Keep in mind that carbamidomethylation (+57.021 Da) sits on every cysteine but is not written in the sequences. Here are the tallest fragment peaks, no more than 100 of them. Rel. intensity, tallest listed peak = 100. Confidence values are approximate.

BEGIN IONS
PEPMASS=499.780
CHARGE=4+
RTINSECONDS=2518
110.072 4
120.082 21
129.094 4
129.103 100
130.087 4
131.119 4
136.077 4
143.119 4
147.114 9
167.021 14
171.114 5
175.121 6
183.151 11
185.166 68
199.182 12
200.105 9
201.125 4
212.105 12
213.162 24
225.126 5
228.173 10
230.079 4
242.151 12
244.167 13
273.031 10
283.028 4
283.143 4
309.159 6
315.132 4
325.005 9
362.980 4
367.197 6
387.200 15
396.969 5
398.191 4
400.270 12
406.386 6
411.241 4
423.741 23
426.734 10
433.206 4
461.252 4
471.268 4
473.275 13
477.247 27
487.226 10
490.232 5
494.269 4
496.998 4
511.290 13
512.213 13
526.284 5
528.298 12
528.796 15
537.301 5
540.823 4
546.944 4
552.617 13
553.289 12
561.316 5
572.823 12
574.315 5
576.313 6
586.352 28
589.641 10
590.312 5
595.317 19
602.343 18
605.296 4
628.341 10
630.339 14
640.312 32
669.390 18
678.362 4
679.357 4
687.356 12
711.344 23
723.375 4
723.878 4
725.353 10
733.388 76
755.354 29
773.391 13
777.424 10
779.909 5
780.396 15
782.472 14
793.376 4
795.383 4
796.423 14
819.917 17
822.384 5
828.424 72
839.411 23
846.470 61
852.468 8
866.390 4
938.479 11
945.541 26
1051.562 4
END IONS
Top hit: LVKPNANDAQVLM(+15.99)WRPK
Est. probability: 0.99
Modifications: oxidation on M13 | Formula: C89H146N26O24S | Monoisotopic mass: 1995.0724 Da | Matched intensity: 60% | Order not shown by the fragments: N5-A6
Identified fragments: y1-18 at 129.103; y5 at 733.388; y14^2 at 828.424; a2 at 185.166; y6 at 846.470; y4 at 586.352; y7 at 945.541; b2 at 213.162; y6^2 at 423.741; y15^3 at 595.317; y5-64 at 669.390; y14-17^2 at 819.917; y8-17^2 at 528.796; y10^2 at 630.339; y6-64 at 782.472; y14-64^2 at 796.423; internal PNAND at 512.213; y7^2 at 473.275; y2 at 244.167; y14^3 at 552.617; y11^2 at 687.356; y3 at 400.270; internal PN at 212.105; y9^2 at 572.823; internal VK at 228.173; b8^2 at 426.734; y16^3 at 628.341; internal AQ at 200.105; y1 at 147.114; b8 at 852.468; y5^2 at 367.197; y13^2 at 779.909; b10^2 at 526.284; y8^2 at 537.301; y1-17 at 130.087; y9-64^2 at 540.823; internal KPNA at 411.241; y11-18^2 at 678.362; b10 at 1051.562; internal PNA at 283.143; internal ND at 230.079; internal DAQ at 315.132

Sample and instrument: This sample is of Homo sapiens origin. How were the ions fragmented? By HCD.